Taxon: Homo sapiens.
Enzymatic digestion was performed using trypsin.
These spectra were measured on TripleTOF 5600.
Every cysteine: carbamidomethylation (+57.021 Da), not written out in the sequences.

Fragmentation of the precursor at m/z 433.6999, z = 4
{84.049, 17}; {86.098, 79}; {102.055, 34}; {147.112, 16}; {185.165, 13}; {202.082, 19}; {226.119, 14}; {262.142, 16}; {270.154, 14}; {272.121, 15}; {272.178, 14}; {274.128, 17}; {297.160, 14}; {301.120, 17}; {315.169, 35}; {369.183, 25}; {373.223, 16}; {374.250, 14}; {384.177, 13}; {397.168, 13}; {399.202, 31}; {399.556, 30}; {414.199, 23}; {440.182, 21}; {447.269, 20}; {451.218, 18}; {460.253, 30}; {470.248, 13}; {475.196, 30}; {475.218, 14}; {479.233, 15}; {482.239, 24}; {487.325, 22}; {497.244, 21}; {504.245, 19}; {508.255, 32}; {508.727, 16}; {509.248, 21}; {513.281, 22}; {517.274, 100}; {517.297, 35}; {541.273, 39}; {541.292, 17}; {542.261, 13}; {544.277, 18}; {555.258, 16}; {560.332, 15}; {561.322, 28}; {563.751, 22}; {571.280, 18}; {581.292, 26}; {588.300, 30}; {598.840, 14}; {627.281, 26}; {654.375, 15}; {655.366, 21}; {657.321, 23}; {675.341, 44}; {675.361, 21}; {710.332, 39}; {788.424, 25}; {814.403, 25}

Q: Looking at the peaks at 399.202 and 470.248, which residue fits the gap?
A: Observed difference: 71.046. Matching residue: alanine (A). Residue mass: 71.037.

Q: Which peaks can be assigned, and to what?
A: imm. L/I = 86.098 | imm. E = 102.055 | y1 = 147.112 | b2 = 202.082 | y2 = 262.142 | b3-18 = 297.160 | b3 = 315.169 | y3 = 399.202 | y8^2+ = 451.218 | y4 = 470.248 | b4 = 475.196 | y5 = 541.273 | y10-18^2+ = 563.751 | y7 = 814.403

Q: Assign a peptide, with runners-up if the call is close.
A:
- NSLCIENSCIAAHDK | firm, 99%

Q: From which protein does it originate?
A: Transforming growth factor-beta-induced protein ig-h3 (TGFBI, Q15582), residues 470 to 484.

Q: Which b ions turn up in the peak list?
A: b2, b3 and b4.

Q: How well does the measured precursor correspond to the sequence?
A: Computed m/z 433.7002, giving -0.6 ppm error.

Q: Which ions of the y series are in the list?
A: y1, y2, y3, y4, y5, y7 and y8.